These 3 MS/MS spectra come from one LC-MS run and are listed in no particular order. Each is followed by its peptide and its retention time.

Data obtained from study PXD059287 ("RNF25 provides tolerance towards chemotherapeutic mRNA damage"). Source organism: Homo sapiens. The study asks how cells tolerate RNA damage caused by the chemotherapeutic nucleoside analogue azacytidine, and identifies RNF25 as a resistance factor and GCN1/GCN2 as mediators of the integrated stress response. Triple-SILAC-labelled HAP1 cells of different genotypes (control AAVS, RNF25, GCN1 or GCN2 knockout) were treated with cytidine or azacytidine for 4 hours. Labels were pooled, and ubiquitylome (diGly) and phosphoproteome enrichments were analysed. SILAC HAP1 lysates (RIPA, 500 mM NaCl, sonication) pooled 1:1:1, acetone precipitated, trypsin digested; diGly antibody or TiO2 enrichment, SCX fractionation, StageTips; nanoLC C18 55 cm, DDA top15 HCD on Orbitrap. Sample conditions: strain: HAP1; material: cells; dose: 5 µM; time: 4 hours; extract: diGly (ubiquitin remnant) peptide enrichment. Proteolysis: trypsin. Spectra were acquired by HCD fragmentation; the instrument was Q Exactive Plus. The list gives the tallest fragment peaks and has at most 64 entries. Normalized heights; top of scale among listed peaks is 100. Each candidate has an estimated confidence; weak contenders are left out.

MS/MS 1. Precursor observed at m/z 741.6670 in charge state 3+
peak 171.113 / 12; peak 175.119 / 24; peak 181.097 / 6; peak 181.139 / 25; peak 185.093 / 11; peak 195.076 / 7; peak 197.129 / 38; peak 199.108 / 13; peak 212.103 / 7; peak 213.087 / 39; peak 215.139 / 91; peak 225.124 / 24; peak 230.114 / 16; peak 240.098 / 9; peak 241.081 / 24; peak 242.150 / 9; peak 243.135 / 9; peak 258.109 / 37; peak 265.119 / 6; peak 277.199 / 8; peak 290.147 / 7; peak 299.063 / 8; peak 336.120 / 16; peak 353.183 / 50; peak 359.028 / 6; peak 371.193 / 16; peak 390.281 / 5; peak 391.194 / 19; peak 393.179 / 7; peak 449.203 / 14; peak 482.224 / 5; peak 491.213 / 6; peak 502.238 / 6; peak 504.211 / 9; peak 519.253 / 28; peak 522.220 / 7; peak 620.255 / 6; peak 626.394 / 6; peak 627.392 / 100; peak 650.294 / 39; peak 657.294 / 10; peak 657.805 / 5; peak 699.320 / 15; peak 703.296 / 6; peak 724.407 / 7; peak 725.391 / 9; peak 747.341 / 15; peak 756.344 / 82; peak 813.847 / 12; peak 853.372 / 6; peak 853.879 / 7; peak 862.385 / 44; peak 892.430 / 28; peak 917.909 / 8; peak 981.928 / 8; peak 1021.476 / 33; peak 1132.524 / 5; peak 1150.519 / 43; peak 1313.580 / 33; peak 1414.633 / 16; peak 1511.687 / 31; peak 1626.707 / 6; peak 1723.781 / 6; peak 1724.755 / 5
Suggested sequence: EIQEPDPTYEEK(gg)MQTDR
Est. probability: 0.99
Labelled peaks: 171.113 (internal PT-CO), 175.119 (y1), 181.097 (internal PT-H2O), 185.093 (internal PD-CO), 199.108 (internal PT), 212.103 (internal QT-H2O), 213.087 (internal PD), 215.139 (a2), 225.124 (b2-H2O), 230.114 (internal QT), 240.098 (internal QE-H2O), 242.150 (internal IQ), 243.135 (b2), 258.109 (internal QE), 265.119 (internal TY), 290.147 (y2), 353.183 (b3-H2O), 371.193 (b3), 391.194 (y3), 482.224 (b4-H2O), 491.213 (internal PTYE), 502.238 (y7-H2O++), 519.253 (y4), 620.255 (internal PTYEE), 650.294 (y5), 657.294 (y9++), 703.296 (internal PDPTYE), 747.341 (y11-H2O++), 756.344 (y11++), 853.372 (y13-H2O++), 853.879 (y13-NH3++), 862.385 (y13++), 892.430 (y6), 917.909 (y14-H2O++), 981.928 (y15-H2O++), 1021.476 (y7), 1150.519 (y8), 1313.580 (y9), 1414.633 (y10), 1511.687 (y11), 1626.707 (y12)
Retention time: 38.9 min

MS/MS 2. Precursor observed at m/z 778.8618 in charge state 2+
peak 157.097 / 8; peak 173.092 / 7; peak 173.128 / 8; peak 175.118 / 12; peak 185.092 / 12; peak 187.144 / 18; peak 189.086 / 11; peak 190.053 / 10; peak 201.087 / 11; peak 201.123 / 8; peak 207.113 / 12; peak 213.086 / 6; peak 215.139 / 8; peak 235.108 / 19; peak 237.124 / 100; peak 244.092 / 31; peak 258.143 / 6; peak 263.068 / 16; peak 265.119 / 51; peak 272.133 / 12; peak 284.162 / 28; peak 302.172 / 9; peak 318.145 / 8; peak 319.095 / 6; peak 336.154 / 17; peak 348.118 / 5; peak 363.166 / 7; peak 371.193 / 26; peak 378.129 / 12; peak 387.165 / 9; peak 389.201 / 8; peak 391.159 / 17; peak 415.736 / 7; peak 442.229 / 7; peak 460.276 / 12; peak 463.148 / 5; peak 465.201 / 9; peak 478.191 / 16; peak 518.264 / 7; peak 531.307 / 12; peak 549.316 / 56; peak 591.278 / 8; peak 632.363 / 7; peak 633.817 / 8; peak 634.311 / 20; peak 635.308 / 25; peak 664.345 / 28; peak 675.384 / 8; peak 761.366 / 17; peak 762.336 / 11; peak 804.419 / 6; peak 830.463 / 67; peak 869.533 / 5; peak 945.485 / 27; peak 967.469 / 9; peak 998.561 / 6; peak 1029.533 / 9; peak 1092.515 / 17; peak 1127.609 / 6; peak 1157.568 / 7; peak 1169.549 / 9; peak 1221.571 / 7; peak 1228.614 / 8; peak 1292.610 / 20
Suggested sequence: TYAEM(ox)DPTTAALEK
Est. probability: 0.99
Labelled peaks: 237.124 (a2), 258.143 (y2-H2O), 265.119 (b2), 318.145 (b3-H2O), 336.154 (b3), 371.193 (internal PTTA), 415.736 (y8++), 442.229 (internal PTTAA), 460.276 (y4), 463.148 (internal AEM(ox)D), 465.201 (b4), 531.307 (y5), 632.363 (y6), 830.463 (y8), 945.485 (y9), 1092.515 (y10), 1157.568 (y11-CH4SO), 1221.571 (y11), 1228.614 (y12-CH4SO), 1292.610 (y12)
Retention time: 37.6 min

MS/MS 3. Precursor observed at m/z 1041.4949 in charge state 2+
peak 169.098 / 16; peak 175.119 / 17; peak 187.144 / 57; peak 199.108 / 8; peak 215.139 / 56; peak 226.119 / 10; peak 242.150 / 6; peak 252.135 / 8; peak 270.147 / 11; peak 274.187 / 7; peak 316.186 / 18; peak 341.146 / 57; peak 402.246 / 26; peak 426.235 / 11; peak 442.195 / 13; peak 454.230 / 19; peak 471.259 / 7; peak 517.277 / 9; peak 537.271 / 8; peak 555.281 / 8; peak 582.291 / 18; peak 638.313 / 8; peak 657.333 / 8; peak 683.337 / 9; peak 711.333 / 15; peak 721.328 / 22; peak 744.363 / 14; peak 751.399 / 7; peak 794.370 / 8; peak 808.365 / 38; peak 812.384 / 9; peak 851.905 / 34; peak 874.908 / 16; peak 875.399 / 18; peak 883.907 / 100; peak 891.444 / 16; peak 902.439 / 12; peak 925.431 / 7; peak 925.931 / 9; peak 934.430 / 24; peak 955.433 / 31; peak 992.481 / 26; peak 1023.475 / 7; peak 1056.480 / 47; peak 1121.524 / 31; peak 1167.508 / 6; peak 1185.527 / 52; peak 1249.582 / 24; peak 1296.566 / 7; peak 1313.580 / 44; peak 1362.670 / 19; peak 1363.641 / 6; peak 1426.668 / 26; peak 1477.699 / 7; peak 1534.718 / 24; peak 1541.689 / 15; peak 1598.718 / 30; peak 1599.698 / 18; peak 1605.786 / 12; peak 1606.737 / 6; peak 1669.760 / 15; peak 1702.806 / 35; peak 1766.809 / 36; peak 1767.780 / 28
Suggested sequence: TLTPAGDLQETFSGM(ox)DQVR
Est. probability: 0.99
Labelled peaks: 169.098 (internal PA), 175.119 (y1), 187.144 (a2), 199.108 (internal TP), 215.139 (b2), 226.119 (internal PAG), 242.150 (internal LQ), 252.135 (internal TPA-H2O), 270.147 (internal TPA), 274.187 (y2), 316.186 (b3), 341.146 (internal PAGD), 402.246 (y3), 454.230 (internal PAGDL), 517.277 (y4), 582.291 (internal PAGDLQ), 638.313 (b7-H2O), 657.333 (y6-CH4SO), 721.328 (y6), 744.363 (y7-CH4SO), 751.399 (b8-H2O), 808.365 (y7), 851.905 (y16-CH4SO++), 874.908 (y16-H2O++), 875.399 (y16-NH3++), 883.907 (y16++), 925.431 (y17-H2O++), 925.931 (y17-H2O++ isotope), 934.430 (y17++), 955.433 (y8), 992.481 (y9-CH4SO), 1056.480 (y9), 1121.524 (y10-CH4SO), 1167.508 (y10-H2O), 1185.527 (y10), 1249.582 (y11-CH4SO), 1296.566 (y11-NH3), 1313.580 (y11), 1362.670 (y12-CH4SO), 1426.668 (y12), 1477.699 (y13-CH4SO), 1534.718 (y14-CH4SO), 1541.689 (y13), 1598.718 (y14), 1669.760 (y15), 1702.806 (y16-CH4SO), 1766.809 (y16)
Retention time: 57.3 min